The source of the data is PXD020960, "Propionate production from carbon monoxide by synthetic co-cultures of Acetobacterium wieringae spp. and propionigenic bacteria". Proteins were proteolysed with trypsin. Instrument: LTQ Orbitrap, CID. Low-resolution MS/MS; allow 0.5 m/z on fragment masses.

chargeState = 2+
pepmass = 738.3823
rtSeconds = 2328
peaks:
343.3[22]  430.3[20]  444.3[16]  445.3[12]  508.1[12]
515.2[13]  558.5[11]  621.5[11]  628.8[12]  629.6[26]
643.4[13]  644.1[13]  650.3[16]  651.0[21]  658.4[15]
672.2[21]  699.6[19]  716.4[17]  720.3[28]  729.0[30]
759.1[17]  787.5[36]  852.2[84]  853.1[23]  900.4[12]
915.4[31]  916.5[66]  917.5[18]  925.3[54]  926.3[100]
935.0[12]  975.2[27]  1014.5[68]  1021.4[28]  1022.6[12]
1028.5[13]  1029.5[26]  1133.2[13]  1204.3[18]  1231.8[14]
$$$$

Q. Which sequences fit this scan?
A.
#1 SFGGINLEDISAPR - near certain, 99%

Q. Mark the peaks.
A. 343.3: y3, 430.3: y4, 658.4: y6, 787.5: y7, 900.4: y8, 1014.5: y9, 508.1: y9++, 621.5: y12++, 444.3: b5-H2O, 558.5: b6-H2O, 672.2: b7-NH3, 915.4: b9-H2O, 916.5: b9-NH3, 1028.5: b10-H2O, 1029.5: b10-NH3, 917.5: b9-NH3 isotope

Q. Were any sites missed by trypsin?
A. None.

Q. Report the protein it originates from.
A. NAD-dependent malic enzyme (CLNEO_13330, A0A136WFM9, Anaerotignum neopropionicum), residues 126 to 139.

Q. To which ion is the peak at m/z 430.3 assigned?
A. The ion observed at m/z 430.3 is y4. It represents the last 4 residues (SAPR), charge 1+.